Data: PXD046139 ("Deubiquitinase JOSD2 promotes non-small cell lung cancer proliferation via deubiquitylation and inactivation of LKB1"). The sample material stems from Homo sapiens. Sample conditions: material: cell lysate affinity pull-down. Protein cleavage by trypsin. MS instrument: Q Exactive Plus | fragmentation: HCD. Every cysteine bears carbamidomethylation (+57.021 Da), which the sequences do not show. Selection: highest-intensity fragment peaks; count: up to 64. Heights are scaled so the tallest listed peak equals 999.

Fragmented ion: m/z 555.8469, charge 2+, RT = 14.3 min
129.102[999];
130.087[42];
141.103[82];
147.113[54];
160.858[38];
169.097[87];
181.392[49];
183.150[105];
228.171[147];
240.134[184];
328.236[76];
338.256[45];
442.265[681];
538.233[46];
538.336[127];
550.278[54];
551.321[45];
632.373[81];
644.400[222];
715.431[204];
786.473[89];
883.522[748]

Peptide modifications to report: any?
No.

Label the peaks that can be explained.
129.102 y1-H2O
883.522 y9
442.265 y9++
644.400 y6
715.431 y7
240.134 int(PAA)
228.171 b2
786.473 y8
169.097 int(PA)
141.103 int(PA-CO)
147.113 y1
551.321 int(PAAPIT)
130.087 y1-NH3

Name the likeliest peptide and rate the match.
KVPAAPITVSK [99%]

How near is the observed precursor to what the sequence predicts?
By calculation the m/z is 555.8477, which means an error of -1.4 ppm.